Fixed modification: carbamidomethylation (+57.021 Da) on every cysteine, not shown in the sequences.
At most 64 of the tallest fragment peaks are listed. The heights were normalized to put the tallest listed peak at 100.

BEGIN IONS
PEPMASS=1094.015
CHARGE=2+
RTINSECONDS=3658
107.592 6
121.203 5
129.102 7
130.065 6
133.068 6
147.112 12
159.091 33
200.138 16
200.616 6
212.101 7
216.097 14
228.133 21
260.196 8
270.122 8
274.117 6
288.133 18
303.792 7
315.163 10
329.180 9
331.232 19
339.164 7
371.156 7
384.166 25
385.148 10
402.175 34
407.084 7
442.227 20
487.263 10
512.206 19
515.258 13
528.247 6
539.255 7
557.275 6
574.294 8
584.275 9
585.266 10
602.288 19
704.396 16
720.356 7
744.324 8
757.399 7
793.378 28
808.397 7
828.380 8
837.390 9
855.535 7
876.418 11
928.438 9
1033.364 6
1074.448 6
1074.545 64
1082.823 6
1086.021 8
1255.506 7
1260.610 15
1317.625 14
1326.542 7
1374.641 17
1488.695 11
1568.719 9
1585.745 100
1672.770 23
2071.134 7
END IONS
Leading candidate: WTNLSPNGGGEPTGDLMEAIK
Est. probability: 90%
Elemental formula: C94H147N25O33S | Calculated monoisotopic mass: 2186.0314 Da | Explained intensity: 76% | Cleavages seen: 13 of 20 | From protein: Superoxide dismutase (LOC116292528, A0A6P8HSS1) | Residues: 104-124
Peak identities: y1-18 (129.102), y1 (147.112), imm. W (159.091), internal NL-28 (200.138), internal PN (212.101), internal TN (216.097), internal NL (228.133), y2 (260.196), b2-18 (270.122), b2 (288.133), internal NLS (315.163), internal TNL (329.180), y3 (331.232), internal PTGD (371.156), b3-18 (384.166), b3-17 (385.148), b3 (402.175), a4 (487.263), internal PNGGGE (512.206), b4 (515.258), y5-17 (574.294), b5-18 (584.275), b5-17 (585.266), b5 (602.288), y6 (704.396), y16^2 (793.378), y17-17^2 (828.380), y10 (1074.545), y12 (1260.610), y13 (1317.625), y14 (1374.641), y15 (1488.695), y16-17 (1568.719), y16 (1585.745), y17 (1672.770)

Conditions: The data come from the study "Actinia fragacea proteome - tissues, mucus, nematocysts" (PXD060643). Derived from Actinia fragacea. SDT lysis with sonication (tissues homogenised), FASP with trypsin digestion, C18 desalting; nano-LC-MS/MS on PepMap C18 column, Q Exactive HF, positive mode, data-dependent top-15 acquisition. Sample conditions: extract: SDT buffer protein extract, trypsin digest. Proteins were subjected to digestion with trypsin. Source instrument: Q Exactive HF.